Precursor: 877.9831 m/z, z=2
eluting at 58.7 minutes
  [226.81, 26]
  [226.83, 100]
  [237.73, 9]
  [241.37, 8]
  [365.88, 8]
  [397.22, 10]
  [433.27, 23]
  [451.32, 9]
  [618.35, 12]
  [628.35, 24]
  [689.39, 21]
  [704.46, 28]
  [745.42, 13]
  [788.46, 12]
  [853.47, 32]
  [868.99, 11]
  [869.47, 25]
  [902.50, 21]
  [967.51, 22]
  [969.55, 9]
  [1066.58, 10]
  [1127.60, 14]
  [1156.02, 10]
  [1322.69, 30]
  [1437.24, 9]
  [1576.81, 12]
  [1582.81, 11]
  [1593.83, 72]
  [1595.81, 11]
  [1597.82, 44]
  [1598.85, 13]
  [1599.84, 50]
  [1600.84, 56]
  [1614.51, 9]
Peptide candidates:
1) [TMTpro]-QGQAVNPQPWLGR (confidence 99%)
Mods: a TMTpro tag on the N-terminus; Formula: C72[13C]7H124N22[15N]2O21; Precursor mass error: -1.8 ppm; Matched intensity: 35%; Bonds covered: 6 of 12; Neutral mass: 1753.952 Da; Residues whose order the peaks leave open: G2-Q3, P7-Q8, P9-R13
Explained peaks: internal-PWL 397.22, b1 433.27, b3 618.35, y5 628.35, b4 689.39, b5 788.46, y7 853.47, precursor-H2O++ 868.99, precursor-NH3++ 869.47, b6 902.50, y8 967.51, y9 1066.58, b8 1127.60, y12 1322.69

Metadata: The peptides come from proteins digested with trypsin. Data were collected on Orbitrap Fusion Lumos.